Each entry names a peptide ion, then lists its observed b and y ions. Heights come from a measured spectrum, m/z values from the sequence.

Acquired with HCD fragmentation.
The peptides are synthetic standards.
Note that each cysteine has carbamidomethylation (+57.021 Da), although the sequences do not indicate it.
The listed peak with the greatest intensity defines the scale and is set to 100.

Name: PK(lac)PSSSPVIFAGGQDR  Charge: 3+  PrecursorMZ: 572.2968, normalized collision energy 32
175.119 30 y1+
290.146 3 y2+
298.176 30 b2+
375.680 2 y7++
377.193 33 b7++
426.727 21 b8++
475.226 22 y4+
482.261 9 b4+
483.269 8 b9++
532.247 100 y5+
556.803 3 b10++
569.293 2 b5+
603.284 54 y6+
656.325 26 b6+
709.357 2 y14++
750.353 60 y7+
852.446 43 b8+
863.437 28 y8+
962.505 1 y9+
965.530 10 b9+
1059.558 3 y10+

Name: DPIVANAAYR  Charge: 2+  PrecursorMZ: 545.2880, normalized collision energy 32
175.119 32 y1+
213.087 52 b2+
326.171 57 b3+
333.172 2 y6++
338.182 4 y2+
409.219 13 y3+
425.239 13 b4+
480.257 7 y4+
487.775 5 y9++
496.277 5 b5+
594.299 30 y5+
665.337 97 y6+
681.357 1 b7+
752.394 2 b8+
764.405 100 y7+
877.489 24 y8+
974.542 1 y9+

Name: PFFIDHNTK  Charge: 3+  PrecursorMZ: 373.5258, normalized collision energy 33
147.113 100 y1+
181.605 3 y3++
245.128 5 b2+
248.160 2 y2+
362.203 6 y3+
392.197 2 b3+
499.262 7 y4+
614.289 7 y5+
727.373 4 y6+
874.442 1 y7+

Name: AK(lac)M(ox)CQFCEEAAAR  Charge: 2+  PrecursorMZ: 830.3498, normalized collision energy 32
175.119 41 y1+
246.156 21 y2+
272.160 100 b2+
317.193 17 y3+
388.230 25 y4+
419.196 19 b3+
517.273 22 y5+
579.227 1 b4+
646.315 30 y6+
1081.473 1 y9+

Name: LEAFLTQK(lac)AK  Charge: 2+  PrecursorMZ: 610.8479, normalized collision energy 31
147.113 28 y1+
218.150 5 y2+
243.134 100 b2+
314.171 41 b3+
324.190 1 y5++
380.732 3 y6++
418.266 20 y3+
454.266 6 y7++
461.239 9 b4+
489.785 1 y8++
502.277 2 b8++
554.306 1 y9++
574.324 1 b5+
647.372 48 y5+
760.456 48 y6+
803.430 1 b7+
907.525 25 y7+
978.562 56 y8+
1074.583 1 b9+
1107.604 9 y9+